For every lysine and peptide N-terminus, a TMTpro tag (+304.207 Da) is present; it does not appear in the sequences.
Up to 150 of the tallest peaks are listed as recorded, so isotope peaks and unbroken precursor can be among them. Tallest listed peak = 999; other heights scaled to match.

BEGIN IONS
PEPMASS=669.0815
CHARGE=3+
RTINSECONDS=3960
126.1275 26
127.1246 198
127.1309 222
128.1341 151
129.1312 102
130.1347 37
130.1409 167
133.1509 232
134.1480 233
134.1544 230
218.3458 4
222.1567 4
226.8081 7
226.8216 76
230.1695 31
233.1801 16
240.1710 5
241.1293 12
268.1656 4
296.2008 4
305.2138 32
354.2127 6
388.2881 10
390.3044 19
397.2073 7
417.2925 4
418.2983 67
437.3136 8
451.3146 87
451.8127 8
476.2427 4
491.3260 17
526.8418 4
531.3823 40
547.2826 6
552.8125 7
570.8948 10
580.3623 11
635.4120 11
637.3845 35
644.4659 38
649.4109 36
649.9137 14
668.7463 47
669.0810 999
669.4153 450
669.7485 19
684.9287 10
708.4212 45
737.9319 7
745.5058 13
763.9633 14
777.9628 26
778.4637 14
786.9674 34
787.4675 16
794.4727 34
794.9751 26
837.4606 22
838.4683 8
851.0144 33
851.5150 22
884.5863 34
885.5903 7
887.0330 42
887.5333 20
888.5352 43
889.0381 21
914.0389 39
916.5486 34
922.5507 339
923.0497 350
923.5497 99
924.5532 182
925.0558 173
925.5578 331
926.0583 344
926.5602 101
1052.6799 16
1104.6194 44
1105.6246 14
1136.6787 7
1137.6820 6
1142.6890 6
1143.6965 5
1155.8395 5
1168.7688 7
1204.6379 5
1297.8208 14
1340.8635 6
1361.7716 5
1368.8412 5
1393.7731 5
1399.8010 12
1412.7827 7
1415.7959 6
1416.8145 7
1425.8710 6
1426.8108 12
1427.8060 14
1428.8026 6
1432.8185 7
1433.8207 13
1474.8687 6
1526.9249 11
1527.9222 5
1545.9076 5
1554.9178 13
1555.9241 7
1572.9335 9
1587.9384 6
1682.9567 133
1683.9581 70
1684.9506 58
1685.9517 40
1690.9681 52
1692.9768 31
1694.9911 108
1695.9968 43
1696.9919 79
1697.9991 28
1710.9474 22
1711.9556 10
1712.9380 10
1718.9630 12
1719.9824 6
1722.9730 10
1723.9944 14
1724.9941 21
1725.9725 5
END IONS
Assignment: ILLTRPAVEAGEK (99%)
Modifications: only the fixed ones
Chemical formula: C78[13C]14H159N19[15N]4O25
Calculated mass: 2004.2229 Da
Precursor error: -0.1 ppm
Share of listed intensity explained: 53%
Cleavages seen: 9 of 12
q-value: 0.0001
Observed mass: 2004.223 Da
Order taken from the database: T4-R5, P6-V8
Fragment matches:
reporter	126.1275
reporter	127.1246
reporter	127.1309
reporter	128.1341
reporter	129.1312
reporter	130.1347
reporter	130.1409
reporter	133.1509
reporter	134.1480
reporter	134.1544
internal PAV	268.1656
tag ion	305.2138
a1	390.3044
internal PAVE	397.2073
b1	418.2983
y1	451.3146
b6-NH3 2+	491.3260
b7-NH3 2+	526.8418
b2	531.3823
y8 2+	552.8125
y2	580.3623
y3	637.3845
b3	644.4659
b9 2+	649.4109
b9 2+ isotope	649.9137
parent 3+	669.0810
parent 3+ isotope	669.4153
parent 3+ 2nd isotope	669.7485
b10 2+	684.9287
y4	708.4212
y11 2+	737.9319
b12 2+	777.9628
b12 2+ isotope	778.4637
y12 2+	794.4727
y12 2+ isotope	794.9751
y5	837.4606
y5 isotope	838.4683
b5-NH3	884.5863
b5-NH3 isotope	885.5903
b7-NH3	1052.6799
y8	1104.6194
y8 isotope	1105.6246
b8	1168.7688
b9	1297.8208
a10	1340.8635
y10	1361.7716
b10	1368.8412
b11	1425.8710
a12	1526.9249
a12 isotope	1527.9222
b12	1554.9178
b12 isotope	1555.9241
y12	1587.9384

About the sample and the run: Protease: trypsin. The instrument was Orbitrap Fusion Lumos.